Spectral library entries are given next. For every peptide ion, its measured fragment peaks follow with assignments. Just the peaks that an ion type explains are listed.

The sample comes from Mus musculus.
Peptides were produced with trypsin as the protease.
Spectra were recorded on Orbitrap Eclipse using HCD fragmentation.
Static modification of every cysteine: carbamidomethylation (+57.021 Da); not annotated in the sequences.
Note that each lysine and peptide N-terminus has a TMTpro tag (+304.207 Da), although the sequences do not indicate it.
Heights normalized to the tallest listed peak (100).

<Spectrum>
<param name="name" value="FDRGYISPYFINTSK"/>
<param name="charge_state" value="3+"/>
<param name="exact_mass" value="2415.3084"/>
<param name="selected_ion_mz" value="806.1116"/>
<m_z>120.0806 136.0755 233.1284 261.1235 305.2145 408.1916 451.3198 472.2516 528.7943 538.3521 563.3045 567.3096 572.3096 611.8306 620.8364 639.3996 702.3677 736.4168 753.4424 775.9019 800.4381 832.4444 866.5264 889.4650 889.9663 925.5101 926.0093 926.4693 943.4944 1013.5941 1028.5840 1039.5524 1056.5762 1115.6133 1125.5989 1126.5884 1143.6096 1375.7308 1403.7268 1522.7996 1523.8025 1550.7954 1635.8835 1636.8856 1663.8782 1664.8799</m_z>
<height>37 16 13 20 25 16 69 11 10 88 9 18 26 14 20 60 100 17 98 85 15 25 33 19 29 8 10 20 9 14 16 15 15 17 9 18 30 31 33 29 32 24 19 23 8 9</height>
<ann>"imm F" "imm Y" "int PY-CO" "int PY" "tag ion" "int PYF" "y1" "b5 2+" "b6 2+" "y2" "b7-H2O 2+" "b2" "b7 2+" "b8-H2O 2+" "b8 2+" "y3" "b9 2+" "y4-NH3" "y4" "b10 2+" "precursor-NH3 3+" "b11 2+" "y5" "b12 2+" "b12 2+ M+1" "y13 2+" "y13 2+ M+1" "b5-NH3" "b5" "y6" "a6" "b6-NH3" "b6" "a7" "b7-H2O" "b7-NH3" "b7" "a9" "b9" "a10" "a10 M+1" "b10" "a11" "y11" "b11" "b11 M+1"</ann>
</Spectrum>
How sure: 99%